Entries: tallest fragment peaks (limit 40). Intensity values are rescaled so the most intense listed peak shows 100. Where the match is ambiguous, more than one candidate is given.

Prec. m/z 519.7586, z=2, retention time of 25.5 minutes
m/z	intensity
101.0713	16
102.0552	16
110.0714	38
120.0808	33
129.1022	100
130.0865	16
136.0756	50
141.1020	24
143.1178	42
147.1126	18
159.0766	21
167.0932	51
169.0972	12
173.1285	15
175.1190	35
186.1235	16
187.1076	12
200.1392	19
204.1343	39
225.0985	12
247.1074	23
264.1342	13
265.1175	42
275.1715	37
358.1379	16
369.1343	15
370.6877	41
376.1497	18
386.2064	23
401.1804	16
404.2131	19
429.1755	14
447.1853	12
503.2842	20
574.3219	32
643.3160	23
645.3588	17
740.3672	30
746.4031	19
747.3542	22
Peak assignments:
mz,ion
204.1343,y1
275.1715,y2
404.2131,y3
503.2842,y4
574.3219,y5
645.3588,y6
746.4031,y7
186.1235,y1-H2O
187.1076,y1-NH3
386.2064,y3-H2O
376.1497,b3-H2O
447.1853,b4-H2O
102.0552,a1
265.1175,a2
136.0756,immonium Y
Interpretation: EYTAAVEAK[Carbamidomethyl]
Match confidence: 0.55
Also possible: EYTAAVE[Carbamidomethyl]AK - 0.15; anything else - 0.30
These differ only in where the modification sits.
Observed mass: 1037.503 Da

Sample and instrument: The specimen is from Equus caballus. The sample: material: embryo (conceptus). The peptides come from proteins digested with trypsin. Fragmentation by HCD; spectra measured on Q Exactive HF.